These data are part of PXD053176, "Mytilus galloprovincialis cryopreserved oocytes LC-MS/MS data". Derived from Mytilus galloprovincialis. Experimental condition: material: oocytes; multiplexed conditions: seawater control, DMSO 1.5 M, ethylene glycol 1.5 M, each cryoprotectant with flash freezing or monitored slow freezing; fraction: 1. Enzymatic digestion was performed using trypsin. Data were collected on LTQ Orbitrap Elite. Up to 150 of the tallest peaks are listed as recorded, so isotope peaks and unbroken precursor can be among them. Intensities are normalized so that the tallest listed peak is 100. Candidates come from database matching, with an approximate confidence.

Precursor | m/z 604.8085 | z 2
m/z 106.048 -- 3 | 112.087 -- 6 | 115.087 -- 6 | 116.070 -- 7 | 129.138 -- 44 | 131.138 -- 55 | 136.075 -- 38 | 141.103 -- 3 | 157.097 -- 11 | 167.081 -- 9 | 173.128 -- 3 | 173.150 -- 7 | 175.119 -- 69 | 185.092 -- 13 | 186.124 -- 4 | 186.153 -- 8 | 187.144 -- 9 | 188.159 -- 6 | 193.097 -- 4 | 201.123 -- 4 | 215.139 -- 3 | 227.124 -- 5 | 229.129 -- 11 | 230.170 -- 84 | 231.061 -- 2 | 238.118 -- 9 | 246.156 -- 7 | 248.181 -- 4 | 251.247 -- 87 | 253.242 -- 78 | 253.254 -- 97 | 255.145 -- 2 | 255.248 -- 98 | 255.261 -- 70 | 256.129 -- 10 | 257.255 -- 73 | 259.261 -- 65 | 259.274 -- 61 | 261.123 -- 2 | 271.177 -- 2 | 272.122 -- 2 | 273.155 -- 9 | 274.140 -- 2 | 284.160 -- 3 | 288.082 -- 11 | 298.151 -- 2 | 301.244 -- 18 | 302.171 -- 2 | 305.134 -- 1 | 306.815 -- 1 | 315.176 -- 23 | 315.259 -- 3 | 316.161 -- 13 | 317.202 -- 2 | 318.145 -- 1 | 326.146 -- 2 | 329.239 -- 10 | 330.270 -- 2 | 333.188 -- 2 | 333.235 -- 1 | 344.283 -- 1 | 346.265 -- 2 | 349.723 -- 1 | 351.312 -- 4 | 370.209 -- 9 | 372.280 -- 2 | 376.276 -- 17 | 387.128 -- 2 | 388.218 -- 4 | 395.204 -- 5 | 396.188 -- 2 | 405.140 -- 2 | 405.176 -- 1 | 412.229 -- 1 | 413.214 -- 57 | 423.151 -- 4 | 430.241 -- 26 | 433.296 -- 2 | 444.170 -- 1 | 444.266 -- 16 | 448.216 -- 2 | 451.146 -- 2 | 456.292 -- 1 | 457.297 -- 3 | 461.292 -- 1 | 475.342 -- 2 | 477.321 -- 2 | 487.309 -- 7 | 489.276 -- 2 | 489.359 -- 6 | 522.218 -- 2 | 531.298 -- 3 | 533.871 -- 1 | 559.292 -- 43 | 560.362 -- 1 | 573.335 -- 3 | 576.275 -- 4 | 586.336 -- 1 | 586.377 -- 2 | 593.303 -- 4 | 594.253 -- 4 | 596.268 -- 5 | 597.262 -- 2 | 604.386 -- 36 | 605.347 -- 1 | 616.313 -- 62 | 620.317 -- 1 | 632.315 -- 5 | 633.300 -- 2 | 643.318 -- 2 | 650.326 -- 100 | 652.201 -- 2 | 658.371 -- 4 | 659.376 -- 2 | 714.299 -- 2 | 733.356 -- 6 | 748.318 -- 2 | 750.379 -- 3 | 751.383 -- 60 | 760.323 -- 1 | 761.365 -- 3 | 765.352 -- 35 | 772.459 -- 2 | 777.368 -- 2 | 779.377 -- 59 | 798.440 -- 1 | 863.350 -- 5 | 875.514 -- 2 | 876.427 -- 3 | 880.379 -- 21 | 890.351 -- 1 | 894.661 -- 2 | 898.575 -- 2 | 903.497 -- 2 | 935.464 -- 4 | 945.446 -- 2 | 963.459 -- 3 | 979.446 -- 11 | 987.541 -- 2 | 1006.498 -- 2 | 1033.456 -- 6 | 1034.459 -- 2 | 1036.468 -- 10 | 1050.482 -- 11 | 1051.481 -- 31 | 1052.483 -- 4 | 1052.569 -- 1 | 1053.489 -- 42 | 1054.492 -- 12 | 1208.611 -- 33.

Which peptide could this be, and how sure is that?
(tmt)-VDDGYPSAR (near certain)

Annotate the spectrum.
m/z 175.119: y1
m/z 246.156: y2
m/z 333.188: y3
m/z 430.241: y4
m/z 593.303: y5
m/z 650.326: y6
m/z 765.352: y7
m/z 880.379: y8
m/z 329.239: b1
m/z 444.266: b2
m/z 559.292: b3
m/z 616.313: b4
m/z 779.377: b5
m/z 876.427: b6
m/z 963.459: b7
m/z 229.129: y2-NH3
m/z 315.176: y3-H2O
m/z 316.161: y3-NH3
m/z 412.229: y4-H2O
m/z 413.214: y4-NH3
m/z 576.275: y5-NH3
m/z 632.315: y6-H2O
m/z 633.300: y6-NH3
m/z 863.350: y8-NH3
m/z 761.365: b5-H2O
m/z 945.446: b7-H2O
m/z 301.244: a1
m/z 531.298: a3
m/z 751.383: a5
m/z 935.464: a7
m/z 1208.611: p
m/z 238.118: internal PSA-H2O
m/z 256.129: internal PSA
m/z 288.082: internal DDG
m/z 318.145: internal GYP
m/z 405.176: internal GYPS
m/z 451.146: internal DDGY
m/z 112.087: R-NH3 immonium
m/z 136.075: Y immonium
m/z 230.170: cleaved tag
m/z 129.138: reporter
m/z 131.138: reporter

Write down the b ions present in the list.
b1, b2, b3, b4, b5, b6 and b7.

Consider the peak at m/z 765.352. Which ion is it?
Identity of m/z 765.352: y7 - the last 7 residues (DGYPSAR), charge 1+.

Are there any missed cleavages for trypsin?
It has none.

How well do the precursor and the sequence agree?
The m/z should be 604.8091 in theory, so the error is -1.0 ppm.